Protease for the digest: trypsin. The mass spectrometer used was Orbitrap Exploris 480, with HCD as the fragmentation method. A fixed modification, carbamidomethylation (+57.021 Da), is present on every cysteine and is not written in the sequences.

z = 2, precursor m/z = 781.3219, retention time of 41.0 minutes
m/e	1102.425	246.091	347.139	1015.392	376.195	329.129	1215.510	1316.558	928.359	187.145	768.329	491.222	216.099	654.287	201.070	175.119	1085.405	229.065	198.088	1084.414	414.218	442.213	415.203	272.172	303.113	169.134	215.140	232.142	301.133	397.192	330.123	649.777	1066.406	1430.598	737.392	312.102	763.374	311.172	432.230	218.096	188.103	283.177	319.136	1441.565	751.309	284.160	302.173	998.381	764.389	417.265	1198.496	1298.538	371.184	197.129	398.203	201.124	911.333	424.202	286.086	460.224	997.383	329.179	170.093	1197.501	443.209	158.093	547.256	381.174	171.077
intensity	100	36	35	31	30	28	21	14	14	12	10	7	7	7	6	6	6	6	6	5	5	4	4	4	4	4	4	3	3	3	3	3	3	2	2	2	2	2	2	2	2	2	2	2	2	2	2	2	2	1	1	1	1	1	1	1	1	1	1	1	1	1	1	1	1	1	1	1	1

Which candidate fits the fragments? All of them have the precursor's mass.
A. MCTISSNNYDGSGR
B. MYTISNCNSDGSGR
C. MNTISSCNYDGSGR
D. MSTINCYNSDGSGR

C, that is, MNTISSCNYDGSGR. The number of matched b and y ions is 7 for A, 5 for B, 16 for C and 7 for D.

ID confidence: 99%
Assigned peaks:
m/z 158.093: y1-17
m/z 175.119: y1
m/z 187.145: TI-28 internal
m/z 188.103: NT-28 internal
m/z 197.129: TI-18 internal
m/z 198.088: NT-18 internal
m/z 201.124: IS internal
m/z 215.140: TI internal
m/z 216.099: NT internal
m/z 218.096: a2
m/z 229.065: b2-17
m/z 232.142: y2
m/z 246.091: b2
m/z 284.160: TIS-18 internal
m/z 302.173: TIS internal
m/z 329.129: b3-18
m/z 347.139: b3
m/z 376.195: y4
m/z 432.230: a4
m/z 442.213: b4-18
m/z 460.224: b4
m/z 491.222: y5
m/z 547.256: b5
m/z 649.777: y12-18^2+
m/z 654.287: y6
m/z 751.309: y7-17
m/z 768.329: y7
m/z 911.333: y8-17
m/z 928.359: y8
m/z 997.383: y9-18
m/z 1015.392: y9
m/z 1084.414: y10-18
m/z 1085.405: y10-17
m/z 1102.425: y10
m/z 1197.501: y11-18
m/z 1198.496: y11-18 iso1
m/z 1215.510: y11
m/z 1298.538: y12-18
m/z 1316.558: y12
m/z 1430.598: y13